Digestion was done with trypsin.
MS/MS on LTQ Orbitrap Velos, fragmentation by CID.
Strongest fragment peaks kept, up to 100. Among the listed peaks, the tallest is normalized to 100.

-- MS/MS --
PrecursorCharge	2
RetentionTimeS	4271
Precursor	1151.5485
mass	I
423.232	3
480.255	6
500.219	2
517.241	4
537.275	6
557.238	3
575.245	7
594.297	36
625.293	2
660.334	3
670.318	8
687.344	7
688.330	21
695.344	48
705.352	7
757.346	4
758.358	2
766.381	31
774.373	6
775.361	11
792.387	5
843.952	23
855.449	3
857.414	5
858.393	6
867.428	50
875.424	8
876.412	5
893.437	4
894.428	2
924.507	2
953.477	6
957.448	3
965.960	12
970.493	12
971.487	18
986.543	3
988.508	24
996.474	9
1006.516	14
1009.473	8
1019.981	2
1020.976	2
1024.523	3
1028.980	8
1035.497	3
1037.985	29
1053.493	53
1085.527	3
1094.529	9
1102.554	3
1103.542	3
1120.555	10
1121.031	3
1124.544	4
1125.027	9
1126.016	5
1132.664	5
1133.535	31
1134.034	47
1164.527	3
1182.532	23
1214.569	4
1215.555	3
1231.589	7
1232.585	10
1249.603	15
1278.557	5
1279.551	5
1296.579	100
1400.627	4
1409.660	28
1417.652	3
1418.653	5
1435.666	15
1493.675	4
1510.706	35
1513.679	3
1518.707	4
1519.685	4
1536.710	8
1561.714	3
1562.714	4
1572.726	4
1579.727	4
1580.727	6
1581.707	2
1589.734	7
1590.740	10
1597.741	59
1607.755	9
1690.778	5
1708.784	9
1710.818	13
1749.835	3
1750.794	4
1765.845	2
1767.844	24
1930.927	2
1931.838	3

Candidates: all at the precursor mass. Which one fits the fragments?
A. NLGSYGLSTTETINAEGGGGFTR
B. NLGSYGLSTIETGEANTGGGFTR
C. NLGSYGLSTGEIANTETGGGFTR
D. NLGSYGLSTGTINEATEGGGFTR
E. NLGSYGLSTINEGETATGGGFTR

E

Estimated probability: 0.99
Marked peaks:
- y3, 423.232
- y4, 480.255
- y5, 537.275
- y6, 594.297
- y7, 695.344
- y8, 766.381
- y9, 867.428
- y10, 996.474
- y11, 1053.493
- y12, 1182.532
- y13, 1296.579
- y14, 1409.660
- y15, 1510.706
- y16, 1597.741
- y17, 1710.818
- y18, 1767.844
- y19^2+, 965.960
- y20^2+, 1009.473
- y21^2+, 1037.985
- y22^2+, 1094.529
- b7, 705.352
- b8, 792.387
- b9, 893.437
- b10, 1006.516
- b11, 1120.555
- b12, 1249.603
- b14, 1435.666
- b15, 1536.710
- b16, 1607.755
- b17, 1708.784
- y12-H2O, 1164.527
- y13-H2O, 1278.557
- y13-NH3, 1279.551
- y15-NH3, 1493.675
- y16-H2O, 1579.727
- y16-NH3, 1580.727
- y18-H2O, 1749.835
- y19-NH3^2+, 957.448
- y21-H2O^2+, 1028.980
- y22-H2O^2+, 1085.527
- b5-H2O, 517.241
- b6-NH3, 575.245
- b7-H2O, 687.344
- b7-NH3, 688.330
- b8-H2O, 774.373
- b8-NH3, 775.361
- b9-H2O, 875.424
- b9-NH3, 876.412
- b10-H2O, 988.508
- b11-H2O, 1102.554
- b11-NH3, 1103.542
- b12-H2O, 1231.589
- b12-NH3, 1232.585
- b14-H2O, 1417.652
- b15-H2O, 1518.707
- b15-NH3, 1519.685
- b16-H2O, 1589.734
- b17-H2O, 1690.778
- b14-H2O iso1, 1418.653
- b16-H2O iso1, 1590.740